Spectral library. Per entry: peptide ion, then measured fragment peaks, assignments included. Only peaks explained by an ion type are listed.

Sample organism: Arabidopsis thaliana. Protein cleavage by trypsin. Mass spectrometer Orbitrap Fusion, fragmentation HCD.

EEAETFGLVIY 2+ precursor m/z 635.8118
- 182.08, 999 y1
- 295.17, 956 y2
- 746.30, 574 b7-H2O
- 877.39, 519 b8
- 764.31, 450 b7
- 859.38, 415 b8-H2O
- 136.08, 407 imm Y
- 542.21, 243 b5-H2O
- 185.16, 239 internal LV-CO
- 213.16, 195 internal LV
- 849.40, 192 a8
- 958.45, 191 b9-H2O
- 270.18, 157 internal GLV
- 259.09, 156 b2
- 312.12, 135 b3-H2O
- 120.08, 130 imm F
- 201.09, 123 internal EA
- 306.15, 118 internal TFG
Confidence: 99%